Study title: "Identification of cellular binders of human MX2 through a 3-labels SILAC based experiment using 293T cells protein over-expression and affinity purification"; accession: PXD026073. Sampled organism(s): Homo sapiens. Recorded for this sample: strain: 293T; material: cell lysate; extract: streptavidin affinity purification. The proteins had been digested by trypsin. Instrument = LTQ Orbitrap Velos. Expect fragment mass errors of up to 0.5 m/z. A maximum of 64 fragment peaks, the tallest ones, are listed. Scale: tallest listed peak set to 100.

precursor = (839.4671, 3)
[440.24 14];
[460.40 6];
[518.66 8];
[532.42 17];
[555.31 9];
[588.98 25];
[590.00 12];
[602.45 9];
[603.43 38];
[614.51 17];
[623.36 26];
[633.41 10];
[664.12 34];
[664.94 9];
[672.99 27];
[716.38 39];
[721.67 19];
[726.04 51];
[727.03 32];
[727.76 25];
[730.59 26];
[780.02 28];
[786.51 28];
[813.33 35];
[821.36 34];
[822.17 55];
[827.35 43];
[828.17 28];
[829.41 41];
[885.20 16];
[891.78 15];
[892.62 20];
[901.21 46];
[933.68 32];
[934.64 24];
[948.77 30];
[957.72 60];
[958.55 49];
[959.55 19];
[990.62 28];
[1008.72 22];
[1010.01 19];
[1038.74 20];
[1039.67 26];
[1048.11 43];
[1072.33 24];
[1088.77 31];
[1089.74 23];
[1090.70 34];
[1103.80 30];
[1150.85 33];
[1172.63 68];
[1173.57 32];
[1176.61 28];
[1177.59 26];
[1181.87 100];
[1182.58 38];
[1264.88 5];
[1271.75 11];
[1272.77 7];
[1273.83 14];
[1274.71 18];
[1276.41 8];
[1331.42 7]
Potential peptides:
1. GQVLPAHTLLNTVDVELIYEGVK(+8.01) (90%)
PTMs: a heavy SILAC label on K23
Chemical formula: C108[13C]6H186N26[15N]2O35
Calculated monoisotopic mass: 2515.3777 Da
Error: +0.7 ppm
Bonds covered: 10 of 22
Protein match: Acetyl-CoA carboxylase 1 (ACACA, Q13085)
Measured neutral mass: 2515.379 Da
Matched peaks: 440.24 = y4, 603.43 = y5, 614.51 = b12-H2O++, 623.36 = b12++, 672.99 = b13++, 716.38 = y6, 730.59 = b14++, 780.02 = b15++, 786.51 = b8-H2O, 829.41 = y7, 901.21 = b17++, 957.72 = b18++, 958.55 = y8, 959.55 = y8 isotope, 1103.80 = b20++, 1172.63 = y10, 1173.57 = y10 isotope, 1181.87 = b22++, 1271.75 = y11, 1272.77 = y11 isotope